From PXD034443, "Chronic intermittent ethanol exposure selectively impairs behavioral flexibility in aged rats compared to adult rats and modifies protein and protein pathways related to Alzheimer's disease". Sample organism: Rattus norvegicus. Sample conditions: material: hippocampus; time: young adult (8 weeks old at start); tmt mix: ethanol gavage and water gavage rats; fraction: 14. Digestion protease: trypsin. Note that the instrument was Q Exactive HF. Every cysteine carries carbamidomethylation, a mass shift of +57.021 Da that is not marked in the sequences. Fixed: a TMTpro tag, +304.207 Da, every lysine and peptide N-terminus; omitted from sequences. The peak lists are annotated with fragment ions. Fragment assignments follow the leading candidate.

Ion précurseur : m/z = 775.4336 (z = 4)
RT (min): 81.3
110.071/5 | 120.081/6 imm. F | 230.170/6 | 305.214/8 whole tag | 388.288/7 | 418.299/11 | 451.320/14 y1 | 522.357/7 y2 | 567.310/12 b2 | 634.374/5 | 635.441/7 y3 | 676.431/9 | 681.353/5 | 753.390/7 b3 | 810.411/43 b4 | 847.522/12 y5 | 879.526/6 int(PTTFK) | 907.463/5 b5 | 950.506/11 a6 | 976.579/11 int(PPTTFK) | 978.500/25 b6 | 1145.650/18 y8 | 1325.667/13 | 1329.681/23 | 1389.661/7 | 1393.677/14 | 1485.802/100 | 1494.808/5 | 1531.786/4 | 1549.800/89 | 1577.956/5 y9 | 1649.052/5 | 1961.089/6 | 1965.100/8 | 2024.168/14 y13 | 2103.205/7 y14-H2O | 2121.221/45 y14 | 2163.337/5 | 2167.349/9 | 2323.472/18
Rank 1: FDWGPAPPTTFKPNSPDLAK
Probability correct: 99%
Alternatives: none close
Modifications: only the fixed ones; Formula: C127[13C]21H223N27[15N]6O38; Mass error: -0.2 ppm; Backbone bonds with an ion: 12 of 19; Precursor neutral mass: 3097.705 Da